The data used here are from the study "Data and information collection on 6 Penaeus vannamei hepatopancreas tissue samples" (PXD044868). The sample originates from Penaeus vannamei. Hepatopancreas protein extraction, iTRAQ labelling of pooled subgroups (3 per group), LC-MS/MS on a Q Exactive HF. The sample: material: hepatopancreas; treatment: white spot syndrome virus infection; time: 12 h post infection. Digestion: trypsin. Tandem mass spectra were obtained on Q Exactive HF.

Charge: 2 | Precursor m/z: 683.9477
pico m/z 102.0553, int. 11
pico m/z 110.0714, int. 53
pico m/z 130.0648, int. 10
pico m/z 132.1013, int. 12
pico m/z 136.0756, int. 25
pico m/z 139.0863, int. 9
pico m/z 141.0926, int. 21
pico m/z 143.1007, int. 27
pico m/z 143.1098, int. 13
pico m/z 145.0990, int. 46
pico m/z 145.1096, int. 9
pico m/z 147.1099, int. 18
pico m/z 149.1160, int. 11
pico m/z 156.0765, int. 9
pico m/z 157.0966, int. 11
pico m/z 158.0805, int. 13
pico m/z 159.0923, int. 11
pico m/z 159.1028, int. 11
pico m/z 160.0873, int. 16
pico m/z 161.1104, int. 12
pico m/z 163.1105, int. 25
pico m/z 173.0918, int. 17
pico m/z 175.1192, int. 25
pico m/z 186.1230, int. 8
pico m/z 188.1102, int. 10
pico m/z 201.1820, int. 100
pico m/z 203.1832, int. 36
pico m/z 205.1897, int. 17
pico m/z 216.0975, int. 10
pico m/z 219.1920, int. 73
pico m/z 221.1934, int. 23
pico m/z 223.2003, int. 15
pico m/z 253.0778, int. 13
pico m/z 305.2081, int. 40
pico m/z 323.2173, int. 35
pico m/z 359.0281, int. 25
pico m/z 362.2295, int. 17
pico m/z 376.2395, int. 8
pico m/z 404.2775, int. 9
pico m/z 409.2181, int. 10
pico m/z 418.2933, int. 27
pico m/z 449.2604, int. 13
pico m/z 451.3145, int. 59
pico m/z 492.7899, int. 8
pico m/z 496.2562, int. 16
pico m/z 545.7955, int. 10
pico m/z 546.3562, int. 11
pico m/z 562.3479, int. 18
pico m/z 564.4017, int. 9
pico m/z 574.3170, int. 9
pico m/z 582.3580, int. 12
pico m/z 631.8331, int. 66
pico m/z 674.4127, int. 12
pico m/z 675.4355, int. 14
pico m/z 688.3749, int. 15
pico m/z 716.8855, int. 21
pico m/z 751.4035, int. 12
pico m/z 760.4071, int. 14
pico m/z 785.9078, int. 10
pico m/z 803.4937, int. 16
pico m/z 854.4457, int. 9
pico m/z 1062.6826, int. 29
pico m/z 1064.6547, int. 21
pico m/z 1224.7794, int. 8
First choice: (itraq8)-SGILQIK(itraq8) (very low, 30%); or K(itraq8)EIGALK(itraq8) (very low, 25%)
More than one sequence is compatible with the scan.
Measured neutral mass: 1365.881 Da
Fragment assignments for the first candidate: {"451.31": "y_1", "564.40": "y_2", "449.26": "b_2", "562.35": "b_3", "675.44": "b_4", "803.49": "b_5"}